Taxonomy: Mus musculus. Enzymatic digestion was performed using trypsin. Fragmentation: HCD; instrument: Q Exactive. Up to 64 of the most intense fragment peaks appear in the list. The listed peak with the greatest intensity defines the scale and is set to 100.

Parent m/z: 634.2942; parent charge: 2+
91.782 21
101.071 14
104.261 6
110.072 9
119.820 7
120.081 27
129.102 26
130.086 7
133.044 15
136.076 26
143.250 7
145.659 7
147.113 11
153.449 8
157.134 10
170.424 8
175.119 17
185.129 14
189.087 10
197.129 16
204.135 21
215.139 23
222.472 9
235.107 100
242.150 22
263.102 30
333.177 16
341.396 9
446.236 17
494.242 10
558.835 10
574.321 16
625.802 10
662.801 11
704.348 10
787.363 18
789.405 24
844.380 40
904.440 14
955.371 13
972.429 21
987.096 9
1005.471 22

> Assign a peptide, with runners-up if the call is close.
  DFTDSQLQEGK (0.99)

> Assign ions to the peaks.
y1 +K at 147.113, y2 +G at 204.135, y3 +E at 333.177, y5 +LQ at 574.321, y7 +SQ at 789.405, y8 +D at 904.440, y9 +T at 1005.471, b2 +DF at 263.102, y1-H2O at 129.102, y1-NH3 at 130.086, y9-H2O²⁺ at 494.242, a2 at 235.107, internal QL at 242.150, Imm-Q at 101.071, Imm-F at 120.081

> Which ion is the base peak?
m/z 235.107 is identified as a2, representing the first 2 residues (DF), charge 1+, minus CO.

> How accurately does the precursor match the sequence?
Against the calculated m/z of 634.2937, the error is +0.8 ppm.

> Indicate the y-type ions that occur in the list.
y1, y2, y3, y5, y7, y8 and y9.

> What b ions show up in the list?
b2.